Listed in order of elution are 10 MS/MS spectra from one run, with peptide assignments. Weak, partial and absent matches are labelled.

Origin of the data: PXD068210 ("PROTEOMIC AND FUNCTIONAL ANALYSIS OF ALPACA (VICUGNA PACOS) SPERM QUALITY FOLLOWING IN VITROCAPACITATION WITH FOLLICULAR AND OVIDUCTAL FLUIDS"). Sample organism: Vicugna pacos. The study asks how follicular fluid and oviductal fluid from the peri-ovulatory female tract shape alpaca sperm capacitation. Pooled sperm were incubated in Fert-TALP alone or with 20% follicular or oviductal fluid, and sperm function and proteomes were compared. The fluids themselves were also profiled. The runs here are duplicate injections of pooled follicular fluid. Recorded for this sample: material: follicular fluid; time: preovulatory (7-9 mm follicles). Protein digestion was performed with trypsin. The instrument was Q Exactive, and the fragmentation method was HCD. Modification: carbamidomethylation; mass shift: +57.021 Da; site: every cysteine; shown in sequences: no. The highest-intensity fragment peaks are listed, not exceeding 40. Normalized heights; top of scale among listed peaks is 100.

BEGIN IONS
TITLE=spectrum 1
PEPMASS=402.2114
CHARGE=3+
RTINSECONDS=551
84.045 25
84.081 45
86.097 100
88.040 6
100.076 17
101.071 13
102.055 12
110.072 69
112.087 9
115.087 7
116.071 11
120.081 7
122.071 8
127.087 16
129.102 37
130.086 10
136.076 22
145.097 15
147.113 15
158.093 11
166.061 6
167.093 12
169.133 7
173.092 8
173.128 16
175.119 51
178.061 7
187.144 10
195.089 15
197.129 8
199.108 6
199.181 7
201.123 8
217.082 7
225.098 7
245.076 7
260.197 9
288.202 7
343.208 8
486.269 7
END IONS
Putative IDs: unassigned

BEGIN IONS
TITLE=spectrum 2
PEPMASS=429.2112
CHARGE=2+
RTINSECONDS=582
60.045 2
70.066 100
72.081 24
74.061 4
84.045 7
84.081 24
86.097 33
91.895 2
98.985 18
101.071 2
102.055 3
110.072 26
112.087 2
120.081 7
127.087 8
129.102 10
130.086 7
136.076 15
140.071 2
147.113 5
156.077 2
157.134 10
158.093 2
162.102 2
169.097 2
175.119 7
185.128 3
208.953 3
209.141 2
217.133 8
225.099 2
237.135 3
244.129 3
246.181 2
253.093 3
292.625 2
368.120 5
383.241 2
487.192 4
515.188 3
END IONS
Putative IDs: not identified

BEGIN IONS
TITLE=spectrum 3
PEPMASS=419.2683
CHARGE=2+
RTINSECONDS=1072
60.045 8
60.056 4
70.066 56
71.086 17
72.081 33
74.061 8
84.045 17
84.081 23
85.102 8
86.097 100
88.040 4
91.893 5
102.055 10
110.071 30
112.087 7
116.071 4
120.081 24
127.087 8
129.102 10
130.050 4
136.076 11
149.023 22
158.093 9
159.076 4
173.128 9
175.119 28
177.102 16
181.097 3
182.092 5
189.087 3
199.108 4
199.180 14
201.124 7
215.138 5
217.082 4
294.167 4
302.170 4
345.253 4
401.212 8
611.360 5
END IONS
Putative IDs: unknown

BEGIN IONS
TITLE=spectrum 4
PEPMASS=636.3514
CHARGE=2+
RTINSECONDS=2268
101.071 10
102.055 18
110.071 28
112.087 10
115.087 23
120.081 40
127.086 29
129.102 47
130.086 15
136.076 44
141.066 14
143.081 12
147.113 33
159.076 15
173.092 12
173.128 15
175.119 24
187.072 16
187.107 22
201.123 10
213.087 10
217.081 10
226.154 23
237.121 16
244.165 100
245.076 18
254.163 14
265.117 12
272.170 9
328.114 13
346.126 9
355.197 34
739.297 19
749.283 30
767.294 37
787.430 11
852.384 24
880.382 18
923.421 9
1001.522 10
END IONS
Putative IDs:
#1 [+43.0058]-VKDVSEVVTPR [0.30]
#2 VK[+43.0058]DVSEVVTPR [0.05]
Fragment annotation under the best match: 175.12 = y1+ | 272.17 = y2+ | 787.43 = y7+ | 1001.52 = y9+ | 143.08 = b1+ | 254.16 = y2-H2O+ | 115.09 = a1+ | 102.06 = E immonium | 112.09 = R-NH3 immonium

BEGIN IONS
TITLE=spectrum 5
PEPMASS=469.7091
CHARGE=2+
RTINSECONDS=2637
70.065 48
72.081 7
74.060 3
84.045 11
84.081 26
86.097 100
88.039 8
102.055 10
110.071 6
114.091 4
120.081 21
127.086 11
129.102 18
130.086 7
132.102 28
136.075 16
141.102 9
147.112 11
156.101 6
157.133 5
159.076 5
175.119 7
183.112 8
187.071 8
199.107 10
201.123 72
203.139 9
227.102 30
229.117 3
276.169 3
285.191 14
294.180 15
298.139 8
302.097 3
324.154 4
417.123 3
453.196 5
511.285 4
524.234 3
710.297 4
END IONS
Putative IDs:
#1 DLGEDDFK [0.65]
Fragment annotation: 147.11 = y1+ | 294.18 = y2+ | 524.23 = y4+ | 710.30 = y6+ | 229.12 = b2+ | 129.10 = y1-H2O+ | 130.09 = y1-NH3+ | 276.17 = y2-H2O+ | 88.04 = a1+ | 201.12 = a2+ | 159.08 = internal GE-CO | 187.07 = internal GE | 302.10 = internal GED | 417.12 = internal GEDD | 84.05 = E-H2O immonium | 84.08 = K-NH3 immonium | 86.10 = L/I immonium | 102.06 = E immonium | 120.08 = F immonium

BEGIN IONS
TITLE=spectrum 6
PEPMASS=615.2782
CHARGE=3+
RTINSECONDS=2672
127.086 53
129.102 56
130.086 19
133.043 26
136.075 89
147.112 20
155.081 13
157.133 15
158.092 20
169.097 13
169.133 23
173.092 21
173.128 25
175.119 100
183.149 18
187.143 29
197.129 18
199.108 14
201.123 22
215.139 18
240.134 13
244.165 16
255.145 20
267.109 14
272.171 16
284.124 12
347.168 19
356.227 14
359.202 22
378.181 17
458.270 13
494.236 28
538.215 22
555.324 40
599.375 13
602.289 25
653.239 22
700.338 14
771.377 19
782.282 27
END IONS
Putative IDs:
#1 IAK[+43.0058]EYEATLEDCCAK [0.35]
Fragment annotation: 147.11 = y1+ | 378.18 = y3+ | 538.22 = y4+ | 653.24 = y5+ | 782.28 = y6+ | 356.23 = b3+ | 129.10 = y1-H2O+ | 130.09 = y1-NH3+ | 201.12 = y2-NH3+ | 157.13 = a2+ | 133.04 = C(cam) immonium | 136.08 = Y immonium

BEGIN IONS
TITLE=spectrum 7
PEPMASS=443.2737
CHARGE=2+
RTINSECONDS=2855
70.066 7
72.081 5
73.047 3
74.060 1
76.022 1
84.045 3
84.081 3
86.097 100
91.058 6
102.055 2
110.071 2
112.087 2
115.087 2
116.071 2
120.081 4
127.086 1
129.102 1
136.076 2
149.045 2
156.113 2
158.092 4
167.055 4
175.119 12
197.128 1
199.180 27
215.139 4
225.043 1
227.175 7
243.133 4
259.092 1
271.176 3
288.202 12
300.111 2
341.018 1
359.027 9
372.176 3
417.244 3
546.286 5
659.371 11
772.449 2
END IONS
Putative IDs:
#1 LLLQ[+0.9840]EIR [0.99]
Fragment annotation: 175.12 = y1+ | 288.20 = y2+ | 417.24 = y3+ | 546.29 = y4+ | 659.37 = y5+ | 772.45 = y6+ | 227.18 = b2+ | 158.09 = y1-NH3+ | 271.18 = y2-NH3+ | 199.18 = a2+ | 215.14 = internal LQ[+0.9840]-CO | 243.13 = internal LQ[+0.9840] | 259.09 = internal Q[+0.9840]E | 372.18 = internal LQ[+0.9840]E | 84.05 = E-H2O immonium | 86.10 = L/I immonium | 102.06 = E immonium | 112.09 = R-NH3 immonium

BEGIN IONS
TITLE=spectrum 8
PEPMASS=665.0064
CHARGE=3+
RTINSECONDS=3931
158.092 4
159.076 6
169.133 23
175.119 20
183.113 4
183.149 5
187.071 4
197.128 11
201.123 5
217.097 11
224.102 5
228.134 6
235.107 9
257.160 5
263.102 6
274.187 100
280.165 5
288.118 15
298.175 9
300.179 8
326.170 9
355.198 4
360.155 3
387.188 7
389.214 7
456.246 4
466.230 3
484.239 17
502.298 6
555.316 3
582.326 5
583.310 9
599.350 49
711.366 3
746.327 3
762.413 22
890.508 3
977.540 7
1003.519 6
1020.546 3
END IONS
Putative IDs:
#1 FDPVTGEVQSK[+43.0058]YPLDVR [0.85]
Fragment annotation: 175.12 = y1+ | 274.19 = y2+ | 389.21 = y3+ | 502.30 = y4+ | 599.35 = y5+ | 300.18 = y5++ | 762.41 = y6+ | 1020.55 = y8+ | 263.10 = b2+ | 360.16 = b3+ | 746.33 = b7+ | 158.09 = y1-NH3+ | 257.16 = y2-NH3+ | 582.33 = y5-NH3+ | 1003.52 = y8-NH3+ | 235.11 = a2+ | 159.08 = internal TG | 169.13 = internal PV-CO | 183.11 = internal VT-H2O | 187.07 = internal GE | 197.13 = internal PV | 201.12 = internal VT | 228.13 = internal VQ | 280.17 = internal PVT-H2O | 288.12 = internal TGE | 298.18 = internal PVT | 326.17 = internal PLD | 355.20 = internal PVTG | 387.19 = internal VTGE | 484.24 = internal PVTGE | 583.31 = internal PVTGEV

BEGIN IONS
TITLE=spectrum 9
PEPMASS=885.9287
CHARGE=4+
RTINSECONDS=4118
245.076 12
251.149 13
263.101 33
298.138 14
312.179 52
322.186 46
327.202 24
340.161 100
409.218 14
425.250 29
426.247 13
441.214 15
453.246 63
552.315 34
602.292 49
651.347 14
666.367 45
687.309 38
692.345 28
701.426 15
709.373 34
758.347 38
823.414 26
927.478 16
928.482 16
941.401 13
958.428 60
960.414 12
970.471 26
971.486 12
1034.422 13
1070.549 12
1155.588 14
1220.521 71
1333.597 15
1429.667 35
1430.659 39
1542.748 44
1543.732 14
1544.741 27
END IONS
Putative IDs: unknown

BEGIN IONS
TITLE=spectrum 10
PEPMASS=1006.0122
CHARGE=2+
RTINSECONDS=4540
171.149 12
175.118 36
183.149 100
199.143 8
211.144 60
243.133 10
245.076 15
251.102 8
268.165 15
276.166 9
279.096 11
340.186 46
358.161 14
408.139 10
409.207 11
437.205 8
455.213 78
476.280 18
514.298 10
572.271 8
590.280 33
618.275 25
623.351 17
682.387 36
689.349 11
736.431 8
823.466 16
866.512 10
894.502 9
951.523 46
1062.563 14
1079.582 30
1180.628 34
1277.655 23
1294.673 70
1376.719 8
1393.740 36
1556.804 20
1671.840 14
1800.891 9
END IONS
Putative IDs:
#1 PLEDYVNTQGASLFSLTR [0.99]
Fragment annotation: 175.12 = y1+ | 276.17 = y2+ | 476.28 = y4+ | 623.35 = y5+ | 736.43 = y6+ | 823.47 = y7+ | 894.50 = y8+ | 951.52 = y9+ | 1079.58 = y10+ | 1180.63 = y11+ | 1294.67 = y12+ | 1393.74 = y13+ | 1556.80 = y14+ | 1671.84 = y15+ | 211.14 = b2+ | 340.19 = b3+ | 455.21 = b4+ | 618.28 = b5+ | 1062.56 = y10-NH3+ | 1277.66 = y12-NH3+ | 1376.72 = y13-NH3+ | 437.21 = b4-H2O+ | 183.15 = a2+ | 590.28 = a5+ | 243.13 = internal LE | 245.08 = internal ED | 251.10 = internal DY-CO | 279.10 = internal DY | 358.16 = internal LED | 408.14 = internal EDY